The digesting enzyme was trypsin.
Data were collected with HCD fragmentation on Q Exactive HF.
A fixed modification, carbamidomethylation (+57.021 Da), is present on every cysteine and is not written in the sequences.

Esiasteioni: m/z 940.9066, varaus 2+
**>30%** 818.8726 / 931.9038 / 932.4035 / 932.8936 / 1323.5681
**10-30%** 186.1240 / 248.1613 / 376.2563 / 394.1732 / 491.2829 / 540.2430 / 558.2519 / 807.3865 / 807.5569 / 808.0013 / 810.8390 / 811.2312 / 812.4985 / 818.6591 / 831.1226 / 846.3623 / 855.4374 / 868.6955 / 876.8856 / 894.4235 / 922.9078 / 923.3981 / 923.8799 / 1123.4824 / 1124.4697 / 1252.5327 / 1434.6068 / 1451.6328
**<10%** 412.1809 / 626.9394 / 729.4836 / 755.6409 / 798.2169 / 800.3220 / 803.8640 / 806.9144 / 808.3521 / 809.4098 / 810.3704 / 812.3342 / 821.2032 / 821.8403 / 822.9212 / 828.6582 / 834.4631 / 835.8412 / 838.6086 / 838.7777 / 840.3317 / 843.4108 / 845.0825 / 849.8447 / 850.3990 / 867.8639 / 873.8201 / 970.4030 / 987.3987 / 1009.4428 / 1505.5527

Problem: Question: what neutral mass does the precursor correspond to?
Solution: With 1.00728 as the proton mass, (m/z − 1.00728) × 2 = 1879.799 Da.

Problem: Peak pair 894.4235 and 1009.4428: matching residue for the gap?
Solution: The separation is 115.0193, consistent with aspartate (D) at residue mass 115.0269.

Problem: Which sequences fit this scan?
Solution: EDGKQAENDSSNDDKTK
Probability: 99%
Also possible: none found

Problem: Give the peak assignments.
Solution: y2 248.16, y3 376.26, y4 491.28, y7 807.39, y8 894.42, y9 1009.44, y10 1123.48, y11 1252.53, y12 1323.57, y13 1451.63, y15++ 818.87, b5 558.25, b9 987.40, b14 1505.55, b16++ 867.86, y13-NH3 1434.61, y15-NH3++ 810.37, b4-H2O 412.18, b5-H2O 540.24, precursor-H2O++ 931.90, precursor-NH3++ 932.40, int(GK) 186.12

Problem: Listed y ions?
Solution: y2, y3, y4, y7, y8, y9, y10, y11, y12, y13 and y15.

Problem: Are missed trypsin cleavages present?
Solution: Total missed: 2 (after K4 and K15).

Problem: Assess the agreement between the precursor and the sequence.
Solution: The calculated m/z equals 940.9089; accordingly, the error equals -2.4 ppm.